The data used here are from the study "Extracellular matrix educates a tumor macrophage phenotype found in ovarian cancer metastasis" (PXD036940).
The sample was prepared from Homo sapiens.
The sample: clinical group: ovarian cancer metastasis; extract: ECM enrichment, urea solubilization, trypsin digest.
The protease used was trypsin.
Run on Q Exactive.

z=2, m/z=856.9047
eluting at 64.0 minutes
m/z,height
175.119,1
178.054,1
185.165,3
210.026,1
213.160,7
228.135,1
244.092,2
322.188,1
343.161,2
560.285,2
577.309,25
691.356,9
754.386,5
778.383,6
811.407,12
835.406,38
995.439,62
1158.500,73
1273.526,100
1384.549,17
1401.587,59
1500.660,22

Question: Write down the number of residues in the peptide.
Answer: Number of residues: 15.

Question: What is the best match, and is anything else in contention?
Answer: VLVQDYC(cam)GSNPGTFR
Conf.: firm, 99%
Next best: n/a

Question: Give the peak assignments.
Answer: 175.119 y1; 185.165 a2; 213.160 b2; 228.135 internal VQ; 244.092 internal QD; 322.188 y2; 343.161 internal VQD; 560.285 y5-NH3; 577.309 y5; 691.356 y6; 778.383 y7; 835.406 y8; 995.439 y9; 1158.500 y10; 1273.526 y11; 1384.549 y12-NH3; 1401.587 y12; 1500.660 y13

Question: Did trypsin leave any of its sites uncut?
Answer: The peptide contains none.